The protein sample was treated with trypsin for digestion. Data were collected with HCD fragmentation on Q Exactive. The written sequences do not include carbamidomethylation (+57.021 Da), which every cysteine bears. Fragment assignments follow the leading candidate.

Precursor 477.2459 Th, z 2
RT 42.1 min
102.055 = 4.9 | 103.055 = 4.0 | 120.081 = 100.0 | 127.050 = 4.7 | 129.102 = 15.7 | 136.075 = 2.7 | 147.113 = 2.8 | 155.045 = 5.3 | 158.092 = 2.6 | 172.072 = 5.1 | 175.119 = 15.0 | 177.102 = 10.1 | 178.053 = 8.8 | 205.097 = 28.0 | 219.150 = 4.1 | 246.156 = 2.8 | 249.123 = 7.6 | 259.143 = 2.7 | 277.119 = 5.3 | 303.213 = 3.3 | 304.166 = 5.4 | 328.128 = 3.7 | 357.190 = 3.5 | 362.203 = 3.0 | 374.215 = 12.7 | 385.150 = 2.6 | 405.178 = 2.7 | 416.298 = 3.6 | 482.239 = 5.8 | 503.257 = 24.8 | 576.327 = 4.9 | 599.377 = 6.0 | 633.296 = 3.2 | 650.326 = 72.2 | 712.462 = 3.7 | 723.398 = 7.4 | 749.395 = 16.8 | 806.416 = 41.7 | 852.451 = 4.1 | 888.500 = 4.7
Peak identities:
102.055 → imm(E)
120.081 → imm(F)
158.092 → y1-NH3
175.119 → y1
177.102 → a2
205.097 → b2
246.156 → y2
249.123 → int FE-CO
277.119 → int FE
304.166 → b3
357.190 → y3-NH3
374.215 → y3
405.178 → int FEQ
503.257 → y4
633.296 → y5-NH3
650.326 → y5
749.395 → y6
806.416 → y7
Ranked matches: {"FGVFEQAR": "99%"}
Elemental formula: C44H64N12O12
Error: +0.6 ppm
Share of listed intensity explained: 77%
Bond coverage: 7 of 7
Observed mass: 952.477 Da
Stretches of unproven order: none